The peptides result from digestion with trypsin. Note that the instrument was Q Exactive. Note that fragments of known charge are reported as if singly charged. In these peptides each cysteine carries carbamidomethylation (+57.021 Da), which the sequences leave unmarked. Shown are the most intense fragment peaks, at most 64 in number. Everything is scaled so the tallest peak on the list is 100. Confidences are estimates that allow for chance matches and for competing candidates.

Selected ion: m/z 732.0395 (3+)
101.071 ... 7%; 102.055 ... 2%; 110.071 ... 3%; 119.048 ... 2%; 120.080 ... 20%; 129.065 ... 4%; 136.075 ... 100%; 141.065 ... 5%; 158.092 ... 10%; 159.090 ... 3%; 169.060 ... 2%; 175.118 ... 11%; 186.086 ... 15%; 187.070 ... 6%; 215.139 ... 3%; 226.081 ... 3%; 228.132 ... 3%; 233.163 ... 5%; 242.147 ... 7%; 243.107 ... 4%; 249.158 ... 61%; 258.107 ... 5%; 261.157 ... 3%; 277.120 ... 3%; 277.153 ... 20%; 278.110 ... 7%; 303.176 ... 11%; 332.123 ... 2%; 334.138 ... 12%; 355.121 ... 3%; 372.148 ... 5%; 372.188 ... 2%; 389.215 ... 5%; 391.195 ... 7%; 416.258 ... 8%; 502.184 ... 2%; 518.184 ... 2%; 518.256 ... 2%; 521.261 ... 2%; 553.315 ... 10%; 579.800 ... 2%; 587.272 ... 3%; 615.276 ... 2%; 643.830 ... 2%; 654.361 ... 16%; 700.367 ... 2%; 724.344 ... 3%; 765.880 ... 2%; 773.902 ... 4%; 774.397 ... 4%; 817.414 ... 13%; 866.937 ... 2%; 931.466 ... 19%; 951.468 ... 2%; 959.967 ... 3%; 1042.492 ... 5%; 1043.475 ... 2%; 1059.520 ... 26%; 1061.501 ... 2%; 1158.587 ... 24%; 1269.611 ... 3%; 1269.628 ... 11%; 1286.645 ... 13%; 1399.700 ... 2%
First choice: LYNAGEFLQVQNYTHLQR
Confidence: 99%
Other candidates: none close
Modified residues: none
Theoretical neutral mass: 2193.0967 Da
Matched intensity: 90%
Ion assignments: [(175.118, "y1 +R"), (303.176, "y2 +Q"), (416.258, "y3 +L"), (553.315, "y4 +H"), (654.361, "y5 +T"), (817.414, "y6 +Y"), (931.466, "y7 +N"), (1059.520, "y8 +Q"), (1158.587, "y9 +V"), (579.800, "y9^2+"), (1286.645, "y10 +Q"), (643.830, "y10^2+"), (700.367, "y11^2+ +L"), (773.902, "y12^2+ +F"), (866.937, "y14^2+ +GE"), (277.153, "b2 +LY"), (391.195, "b3 +N"), (158.092, "y1-NH3"), (1042.492, "y8-NH3"), (521.261, "y8-H2O^2+"), (1269.628, "y10-NH3"), (249.158, "a2"), (129.065, "internal AG"), (169.060, "internal GE-H2O"), (186.086, "internal NA"), (187.070, "internal GE"), (228.132, "internal QV"), (233.163, "internal FL-CO"), (242.147, "internal LQ"), (243.107, "internal QN"), (258.107, "internal AGE"), (261.157, "internal FL"), (278.110, "internal YN"), (334.138, "internal GEF"), (372.148, "internal NAGE"), (389.215, "internal FLQ"), (518.256, "internal EFLQ"), (101.071, "Q immonium"), (102.055, "E immonium"), (110.071, "H immonium"), (120.080, "F immonium"), (136.075, "Y immonium"), (774.397, "y12^2+ 13C")]